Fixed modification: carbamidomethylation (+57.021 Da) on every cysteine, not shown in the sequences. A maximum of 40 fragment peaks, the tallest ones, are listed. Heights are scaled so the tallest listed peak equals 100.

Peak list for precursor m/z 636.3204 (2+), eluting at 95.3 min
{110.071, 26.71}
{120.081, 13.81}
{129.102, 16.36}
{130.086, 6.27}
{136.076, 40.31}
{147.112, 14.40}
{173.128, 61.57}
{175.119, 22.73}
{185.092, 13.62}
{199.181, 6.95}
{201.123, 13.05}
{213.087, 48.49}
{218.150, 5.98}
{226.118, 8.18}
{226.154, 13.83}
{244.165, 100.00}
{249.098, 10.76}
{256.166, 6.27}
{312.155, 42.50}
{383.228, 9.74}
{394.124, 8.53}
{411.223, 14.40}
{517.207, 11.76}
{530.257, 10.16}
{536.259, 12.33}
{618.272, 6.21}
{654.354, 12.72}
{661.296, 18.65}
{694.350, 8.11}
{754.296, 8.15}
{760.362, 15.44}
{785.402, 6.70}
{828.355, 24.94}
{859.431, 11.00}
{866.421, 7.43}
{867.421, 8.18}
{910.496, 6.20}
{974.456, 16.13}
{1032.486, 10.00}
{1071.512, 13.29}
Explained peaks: [(147.112, "y1+"), (244.165, "y2+"), (530.257, "y5+"), (661.296, "y6+"), (760.362, "y7+"), (859.431, "y8+"), (974.456, "y9+"), (1071.512, "y10+"), (536.259, "y10++"), (201.123, "b2+"), (129.102, "y1-H2O+"), (130.086, "y1-NH3+"), (226.154, "y2-H2O+"), (173.128, "a2+"), (185.092, "int PD-CO"), (213.087, "int PD"), (312.155, "int PDV"), (411.223, "int PDVV")]
Candidate: SLPDVVMNGDPK [99%]
Molecular formula: C54H90N14O19S
Theoretical neutral mass: 1270.6227 Da
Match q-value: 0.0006
Protein: Cysteine desulfurase (NFS1, Q9Y697)
Position in protein: 336-347
Precursor neutral mass: 1270.626 Da
Order taken from the database: S1-L2, N8-D10

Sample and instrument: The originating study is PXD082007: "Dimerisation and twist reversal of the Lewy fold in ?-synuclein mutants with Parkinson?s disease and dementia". Sample: Homo sapiens. The sample: material: brain; extract: sarkosyl-insoluble fraction; clinical group: Parkinson's disease; method: label-free LC-MS/MS, Q Exactive Plus. Peptides were generated by digestion with trypsin. Fragment ions were generated by HCD.